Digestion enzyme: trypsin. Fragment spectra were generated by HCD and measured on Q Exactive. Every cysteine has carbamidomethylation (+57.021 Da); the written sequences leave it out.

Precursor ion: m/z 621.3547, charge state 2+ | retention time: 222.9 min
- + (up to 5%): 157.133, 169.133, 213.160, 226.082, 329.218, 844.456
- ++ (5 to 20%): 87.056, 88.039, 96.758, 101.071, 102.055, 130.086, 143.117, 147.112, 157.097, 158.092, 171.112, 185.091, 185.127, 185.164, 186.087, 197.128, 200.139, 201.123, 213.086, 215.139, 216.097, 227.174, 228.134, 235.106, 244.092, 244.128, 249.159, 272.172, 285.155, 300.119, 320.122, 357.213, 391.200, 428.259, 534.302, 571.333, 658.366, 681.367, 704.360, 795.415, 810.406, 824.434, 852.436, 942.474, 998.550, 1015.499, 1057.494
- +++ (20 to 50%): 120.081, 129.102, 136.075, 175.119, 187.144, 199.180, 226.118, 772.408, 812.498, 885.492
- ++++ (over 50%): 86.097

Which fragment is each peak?
y1: 175.119
y4: 571.333
y5: 658.366
y6: 772.408
y7: 885.492
b3: 244.128
b4: 357.213
y1-NH3: 158.092
b3-H2O: 226.118
a4: 329.218
imm L/I: 86.097
imm N: 87.056

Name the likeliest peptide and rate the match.
GSVLINSPWIR
Certainty: confident, 99%
Looks chimeric with: SPDFNFYVPR, 2+, precursor 621.30. Ions: b2 185.091, y2 272.172, b3 300.119, y4 534.302, y5 681.367, y6 795.415, y7 942.474